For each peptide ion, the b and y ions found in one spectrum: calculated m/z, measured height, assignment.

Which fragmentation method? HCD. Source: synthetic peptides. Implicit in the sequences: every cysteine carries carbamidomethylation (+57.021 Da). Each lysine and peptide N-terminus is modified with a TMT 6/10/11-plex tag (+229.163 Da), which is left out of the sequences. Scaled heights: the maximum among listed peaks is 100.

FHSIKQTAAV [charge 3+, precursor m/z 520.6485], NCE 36
118.086 / 20 "y1"
189.123 / 24 "y2"
257.652 / 42 "b2²⁺"
301.168 / 60 "b3²⁺"
357.710 / 11 "b4²⁺"
377.239 / 24 "b1"
514.298 / 51 "b2"
536.339 / 100 "b5²⁺"
600.369 / 44 "b6²⁺"
601.330 / 38 "b3"
650.893 / 33 "b7²⁺"
686.411 / 44 "b8²⁺"
714.414 / 4 "b4"
721.930 / 13 "b9²⁺"
846.525 / 16 "y6"
1046.641 / 4 "y8"

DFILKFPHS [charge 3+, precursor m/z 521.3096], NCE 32
243.109 / 8 "y2"
340.162 / 11 "y3"
345.197 / 3 "b1"
479.290 / 1 "y6²⁺"
487.230 / 2 "y4"
538.349 / 100 "b5²⁺"
605.350 / 15 "b3"
609.366 / 1 "y8²⁺"
611.884 / 98 "b6²⁺"
660.410 / 4 "b7²⁺"
718.434 / 3 "b4"
844.488 / 2 "y5"

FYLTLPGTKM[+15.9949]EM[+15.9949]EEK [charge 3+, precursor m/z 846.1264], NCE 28
376.276 / 40 "y1"
377.239 / 60 "b1"
505.318 / 20 "y2"
540.302 / 40 "b2"
653.386 / 40 "b3"
740.452 / 20 "b9²⁺"
754.434 / 40 "b4"
813.970 / 20 "b10²⁺"
835.431 / 100 "y10²⁺"
867.518 / 80 "b5"
878.491 / 20 "b11²⁺"
1081.052 / 20 "b14²⁺"

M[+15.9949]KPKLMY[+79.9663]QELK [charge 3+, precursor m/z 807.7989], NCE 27
367.735 / 20 "b2²⁺"
376.276 / 86 "y1"
377.206 / 16 "b1"
489.360 / 40 "y2"
594.891 / 33 "b4²⁺"
618.402 / 10 "y3"
651.433 / 54 "b5²⁺"
716.953 / 40 "b6²⁺"
734.464 / 46 "b2"
838.468 / 11 "b7²⁺"
844.467 / 100 "y9²⁺"
902.497 / 10 "b8²⁺"
967.018 / 29 "b9²⁺"
989.491 / 13 "y5"
1023.096 / 14 "y10²⁺"
1023.560 / 25 "b10²⁺"
1120.531 / 18 "y6"
1233.615 / 9 "y7"

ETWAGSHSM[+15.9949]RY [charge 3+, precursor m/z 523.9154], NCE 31
182.081 / 14 "y1"
338.182 / 5 "y2"
355.158 / 27 "y5²⁺"
359.213 / 15 "b1"
398.674 / 10 "y6²⁺"
427.185 / 9 "y7²⁺"
460.260 / 67 "b2"
462.703 / 9 "y8²⁺"
485.218 / 8 "y3"
499.748 / 15 "b7²⁺"
543.264 / 8 "b8²⁺"
572.250 / 63 "y4"
646.340 / 100 "b3"
709.309 / 28 "y5"
717.377 / 46 "b4"
774.398 / 73 "b5"
796.341 / 8 "y6"
853.362 / 24 "y7"
861.430 / 83 "b6"
924.399 / 6 "y8"

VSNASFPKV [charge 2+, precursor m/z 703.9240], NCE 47
329.239 / 82 "b1"
416.271 / 50 "b2"
475.344 / 15 "y2"
530.314 / 60 "b3"
572.397 / 100 "y3"
601.351 / 46 "b4"
688.383 / 54 "b5"
719.465 / 13 "y4"
806.497 / 5 "y5"
835.451 / 10 "b6"
877.534 / 2 "y6"
1078.609 / 3 "y8"

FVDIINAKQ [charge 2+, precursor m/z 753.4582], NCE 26
377.239 / 29 "b1"
476.307 / 30 "b2"
504.334 / 15 "y2"
575.371 / 11 "y3"
591.334 / 100 "b3"
680.424 / 52 "b8²⁺"
689.414 / 36 "y4"
704.418 / 31 "b4"
802.498 / 34 "y5"
817.502 / 27 "b5"
915.582 / 87 "y6"
931.545 / 11 "b6"
1002.582 / 13 "b7"
1030.609 / 36 "y7"
1129.678 / 33 "y8"

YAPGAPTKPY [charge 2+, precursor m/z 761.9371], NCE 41
279.134 / 10 "y2"
393.234 / 100 "b1"
464.271 / 63 "b2"
561.323 / 3 "b3"
618.345 / 24 "b4"
622.874 / 5 "b8²⁺"
636.392 / 10 "y3"
689.382 / 30 "b5"
737.440 / 10 "y4"
834.492 / 37 "y5"
887.482 / 3 "b7"
905.529 / 7 "y6"
962.551 / 4 "y7"
1059.604 / 19 "y8"
1130.641 / 3 "y9"

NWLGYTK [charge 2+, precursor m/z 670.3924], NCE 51
344.213 / 100 "b1"
376.276 / 14 "y1"
477.323 / 8 "y2"
530.292 / 16 "b2"
640.387 / 2 "y3"
643.377 / 3 "b3"
697.408 / 4 "y4"
700.398 / 4 "b4"
810.492 / 1 "y5"

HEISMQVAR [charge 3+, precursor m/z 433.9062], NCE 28
175.119 / 27 "y1"
184.118 / 5 "b1²⁺"
237.145 / 2 "y4²⁺"
246.156 / 16 "y2"
248.639 / 33 "b2²⁺"
302.665 / 7 "y5²⁺"
305.182 / 23 "b3²⁺"
348.698 / 47 "b4²⁺"
367.229 / 36 "b1"
402.723 / 2 "y7²⁺"
414.218 / 4 "b5²⁺"
473.283 / 69 "y4"
478.247 / 11 "b6²⁺"
496.272 / 100 "b2"
527.781 / 2 "b7²⁺"
604.324 / 35 "y5"
609.356 / 16 "b3"
691.356 / 70 "y6"
696.388 / 21 "b4"
804.440 / 5 "y7"
827.428 / 3 "b5"
955.487 / 1 "b6"

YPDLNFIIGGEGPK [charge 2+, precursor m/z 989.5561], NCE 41
376.276 / 36 "y1"
393.234 / 100 "b1"
473.328 / 51 "y2"
490.286 / 4 "b2"
530.350 / 81 "y3"
605.313 / 93 "b3"
659.393 / 12 "y4"
716.414 / 20 "y5"
718.397 / 16 "b4"
773.435 / 57 "y6"
832.440 / 49 "b5"
886.520 / 34 "y7"
979.509 / 36 "b6"
999.604 / 11 "y8"
1092.593 / 15 "b7"
1146.672 / 6 "y9"
1205.677 / 4 "b8"
1260.715 / 2 "y10"
1373.799 / 3 "y11"
1448.762 / 2 "b11"
1488.826 / 1 "y12"
1585.879 / 3 "y13"